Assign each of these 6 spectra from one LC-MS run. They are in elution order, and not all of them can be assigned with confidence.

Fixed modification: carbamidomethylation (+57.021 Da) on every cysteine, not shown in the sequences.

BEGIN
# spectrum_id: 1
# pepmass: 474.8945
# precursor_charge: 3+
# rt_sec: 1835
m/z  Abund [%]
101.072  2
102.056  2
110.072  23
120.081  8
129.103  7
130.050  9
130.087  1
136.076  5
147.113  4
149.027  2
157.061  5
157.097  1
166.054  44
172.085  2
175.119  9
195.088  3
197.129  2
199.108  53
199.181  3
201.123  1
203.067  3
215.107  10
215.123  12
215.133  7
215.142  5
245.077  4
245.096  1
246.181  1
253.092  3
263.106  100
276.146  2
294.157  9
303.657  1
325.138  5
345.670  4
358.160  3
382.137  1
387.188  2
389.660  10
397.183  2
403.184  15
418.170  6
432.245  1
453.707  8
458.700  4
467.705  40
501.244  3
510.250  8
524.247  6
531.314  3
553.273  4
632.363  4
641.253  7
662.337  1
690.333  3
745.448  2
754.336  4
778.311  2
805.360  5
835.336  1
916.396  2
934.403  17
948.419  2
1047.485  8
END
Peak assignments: y1 166.054; y2 263.106; b2 157.097; b3 294.157; b6 553.273; b7 690.333; b7++ 345.670; b8 805.360; b8++ 403.184; b9 934.403; b9++ 467.705; b10 1047.485; b10++ 524.247; y2-CH4SO 199.108; y2-H2O 245.096; b3-H2O 276.146; b9-H2O 916.396; b9-H2O++ 458.700; a2 129.103; a7 662.337; internal GH 195.088; internal DE 245.077; internal HD 253.092; internal DEI 358.160; internal HDE 382.137; internal HSTA 397.183; Imm-E 102.056; Imm-H 110.072
Potential peptides: {"VGHSTAHDEIIPM[+15.9949]": "99%"}
Error: +0.5 ppm | Backbone bonds with an ion: 9 of 12 | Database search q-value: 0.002 | Residues whose order the peaks leave open: V1-G2, S4-A6

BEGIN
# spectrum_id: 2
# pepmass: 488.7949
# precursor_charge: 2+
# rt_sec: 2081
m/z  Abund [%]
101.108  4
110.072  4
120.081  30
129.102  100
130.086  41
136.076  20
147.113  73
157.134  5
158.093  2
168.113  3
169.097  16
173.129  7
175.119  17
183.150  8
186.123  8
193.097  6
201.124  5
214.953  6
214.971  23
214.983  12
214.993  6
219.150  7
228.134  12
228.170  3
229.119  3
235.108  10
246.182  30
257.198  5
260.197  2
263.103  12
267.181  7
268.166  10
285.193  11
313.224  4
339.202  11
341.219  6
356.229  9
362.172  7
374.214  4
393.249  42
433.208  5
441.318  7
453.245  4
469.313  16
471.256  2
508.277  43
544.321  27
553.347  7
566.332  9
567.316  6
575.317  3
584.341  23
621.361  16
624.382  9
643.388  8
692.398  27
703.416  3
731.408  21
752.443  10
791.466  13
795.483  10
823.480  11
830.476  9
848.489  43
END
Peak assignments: y1 147.113; y2 246.182; y3 393.249; y4 508.277; y5 621.361; y6 692.398; y7 791.466; y8 848.489; b2 186.123; b3 285.193; b4 356.229; b5 469.313; b6 584.341; b7 731.408; b8 830.476; y1-H2O 129.102; y1-NH3 130.086; y2-H2O 228.170; b2-H2O 168.113; b2-NH3 169.097; b3-H2O 267.181; b3-NH3 268.166; b4-NH3 339.202; b6-H2O 566.332; b6-NH3 567.316; a1 101.108; a3 257.198; a5 441.318; a7 703.416; internal IN[+0.9840]-CO 201.124; internal GVA 228.134; internal IN[+0.9840] 229.119; internal N[+0.9840]F-CO 235.108; internal N[+0.9840]F 263.103; internal GVAI 341.219; internal N[+0.9840]FV 362.172; Imm-F 120.081
Potential peptides: {"KGVAIN[+0.9840]FVK": "99%"}
Error: -0.1 ppm | Backbone bonds with an ion: 8 of 8 | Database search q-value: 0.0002 | Residues whose order the peaks leave open: none

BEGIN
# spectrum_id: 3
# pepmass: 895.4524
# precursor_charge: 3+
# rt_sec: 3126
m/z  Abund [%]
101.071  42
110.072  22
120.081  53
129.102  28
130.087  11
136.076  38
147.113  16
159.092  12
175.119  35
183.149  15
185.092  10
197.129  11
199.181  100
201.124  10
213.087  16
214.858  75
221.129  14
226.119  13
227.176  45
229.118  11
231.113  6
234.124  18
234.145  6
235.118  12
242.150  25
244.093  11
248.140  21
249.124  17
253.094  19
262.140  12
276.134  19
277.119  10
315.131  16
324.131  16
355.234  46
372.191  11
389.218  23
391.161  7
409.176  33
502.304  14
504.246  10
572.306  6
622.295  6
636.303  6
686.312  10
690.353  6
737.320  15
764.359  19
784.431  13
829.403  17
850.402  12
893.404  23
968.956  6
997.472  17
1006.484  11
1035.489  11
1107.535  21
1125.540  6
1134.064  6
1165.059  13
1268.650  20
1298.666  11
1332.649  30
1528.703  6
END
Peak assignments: y1 147.113; y2 262.140; y3 409.176; y5 636.303; y6 764.359; y7 893.404; y8 1006.484; y9 1107.535; y11 1332.649; y20++ 1165.059; b2 227.176; b3 355.234; b4 502.304; y1-H2O 129.102; y1-NH3 130.087; y3-H2O 391.161; y4-H2O 504.246; y5-CH4SO 572.306; y7-CH4SO 829.403; y11-CH4SO 1268.650; y17-NH3++ 968.956; a2 199.181; internal DP-CO 185.092; internal LD-CO 201.124; internal DP 213.087; internal PQ 226.119; internal LD 229.118; internal LQ 242.150; internal DQ 244.093; internal QF-CO 248.140; internal HD 253.094; internal QF 276.134; internal DQA 315.131; internal AHD 324.131; internal LQF 389.218; Imm-Q 101.071; Imm-H 110.072; Imm-F 120.081
Potential peptides: {"LLQFLDQAVAHDPQTLEQNIM[+15.9949]DK as its M+1 isotope": "99%"}
Backbone bonds with an ion: 12 of 22 | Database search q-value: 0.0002 | Residues whose order the peaks leave open: L5-D12, P13-Q14, N19-I20

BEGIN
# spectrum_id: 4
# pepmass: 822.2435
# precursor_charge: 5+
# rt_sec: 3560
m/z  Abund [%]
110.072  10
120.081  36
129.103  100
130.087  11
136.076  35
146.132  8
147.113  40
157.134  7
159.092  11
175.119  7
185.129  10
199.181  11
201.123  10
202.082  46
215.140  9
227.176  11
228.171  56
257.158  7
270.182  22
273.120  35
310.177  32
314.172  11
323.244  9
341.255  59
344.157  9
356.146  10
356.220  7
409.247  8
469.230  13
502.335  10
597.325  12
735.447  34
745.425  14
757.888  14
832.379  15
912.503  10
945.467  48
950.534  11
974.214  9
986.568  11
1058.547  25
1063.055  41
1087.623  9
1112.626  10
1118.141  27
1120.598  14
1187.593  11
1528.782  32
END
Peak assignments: y1 147.113; y2 310.177; y3 409.247; y12++ 735.447; y19+++ 745.425; y23+++ 912.503; b9 832.379; b10 945.467; b11 1058.547; b12 1187.593; y1-H2O 129.103; y1-NH3 130.087; internal NAS 273.120; internal LEA 314.172; internal LLE 356.220; Imm-Y 136.076
Potential peptides: {"KDGNASGTTLLEALDCILPPTRPTDKPLRLPLQDVYK as its M+1 isotope": "25%", "KDGNASGTTLLEALDCILPPTR[+0.9840]PTDKPLRLPLQDVYK": "5%"}

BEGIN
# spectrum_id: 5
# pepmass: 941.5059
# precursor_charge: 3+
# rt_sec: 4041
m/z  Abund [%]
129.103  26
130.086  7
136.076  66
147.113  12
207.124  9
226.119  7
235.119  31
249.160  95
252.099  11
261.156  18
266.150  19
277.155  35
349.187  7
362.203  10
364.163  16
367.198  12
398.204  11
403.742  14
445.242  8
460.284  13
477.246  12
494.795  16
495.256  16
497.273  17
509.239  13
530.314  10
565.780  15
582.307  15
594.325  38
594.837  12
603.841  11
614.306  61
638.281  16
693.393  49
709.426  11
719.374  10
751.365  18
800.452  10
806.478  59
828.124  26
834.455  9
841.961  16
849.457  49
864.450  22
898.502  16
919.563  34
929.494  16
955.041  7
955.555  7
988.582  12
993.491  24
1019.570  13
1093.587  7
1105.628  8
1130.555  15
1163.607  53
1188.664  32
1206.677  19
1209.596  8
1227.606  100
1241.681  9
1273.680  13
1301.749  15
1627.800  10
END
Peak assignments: y1 147.113; y2 261.156; y3 362.203; y4 509.239; y5 638.281; y6 751.365; y7 864.450; y8 993.491; y9 1130.555; y9++ 565.780; y10 1227.606; y10++ 614.306; y14 1627.800; y23++ 1273.680; y23+++ 849.457; b2 277.155; y1-H2O 129.103; y1-NH3 130.086; y4-CH4SO 445.242; y7-CH4SO 800.452; y8-CH4SO 929.494; y10-CH4SO 1163.607; y10-H2O 1209.596; y10-CH4SO++ 582.307; y23-CH4SO++ 1241.681; a2 249.160; internal PH-CO 207.124; internal PH 235.119; internal PPA 266.150; internal PHE 364.163; internal PPAT 367.198; internal PATQ 398.204; internal LPHE 477.246; internal PPATQ 495.256; internal PATQV 497.273; internal PPATQV 594.325; internal PHEILE 719.374; Imm-Y 136.076
Potential peptides: {"YLPPATQVVLIS[+27.9949]ATLPHEILEM[+15.9949]TNK": "60%", "YLPPATQVVLISAT[+27.9949]LPHEILEM[+15.9949]TNK": "25%"}

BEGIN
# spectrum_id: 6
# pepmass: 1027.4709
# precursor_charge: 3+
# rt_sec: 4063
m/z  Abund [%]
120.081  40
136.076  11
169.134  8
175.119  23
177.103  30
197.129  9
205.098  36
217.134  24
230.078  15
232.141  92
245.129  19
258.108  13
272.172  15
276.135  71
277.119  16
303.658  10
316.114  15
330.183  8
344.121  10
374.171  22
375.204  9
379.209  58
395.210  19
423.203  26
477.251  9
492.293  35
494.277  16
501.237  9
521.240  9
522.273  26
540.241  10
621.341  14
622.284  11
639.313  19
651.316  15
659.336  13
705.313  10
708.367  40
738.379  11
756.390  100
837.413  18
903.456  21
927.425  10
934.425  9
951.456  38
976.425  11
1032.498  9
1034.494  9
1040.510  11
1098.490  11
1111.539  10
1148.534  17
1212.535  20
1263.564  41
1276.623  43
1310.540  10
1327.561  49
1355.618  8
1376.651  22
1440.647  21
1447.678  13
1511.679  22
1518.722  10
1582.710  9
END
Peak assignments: y1 175.119; y2 232.141; y3 379.209; y4 492.293; y5 621.341; y6 708.367; y7 837.413; y8 951.456; y9 1098.490; y10 1212.535; y11 1327.561; y12 1440.647; y13 1511.679; y14 1582.710; b2 205.098; b3 276.135; b4 423.203; b5 522.273; b6 651.316; b8 927.425; b9 1040.510; b10 1111.539; b12 1355.618; y8-NH3 934.425; y9-CH4SO 1034.494; y10-CH4SO 1148.534; y11-CH4SO 1263.564; y11-NH3 1310.540; y12-CH4SO 1376.651; y13-CH4SO 1447.678; y14-CH4SO 1518.722; y18-NH3++ 976.425; a2 177.103; a4 395.210; a5 494.277; internal DN 230.078; internal DAA 258.108; internal EF 277.119; internal AED 316.114; Imm-F 120.081
Potential peptides: {"GFAFVEFELAEDAAAAIDNM[+15.9949]NESELFGR as its M+1 isotope": "99%"}
Backbone bonds with an ion: 23 of 27 | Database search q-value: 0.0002 | Residues whose order the peaks leave open: G1-F2, F7-E8, E11-D12

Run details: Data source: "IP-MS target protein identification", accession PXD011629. Experimental condition: material: SDS-PAGE gel band of immunoprecipitate; treatment: immunoprecipitation with monoclonal antibody; extract: antibody pull-down, in-gel digest. Protease: trypsin. Note that fragmentation was by HCD.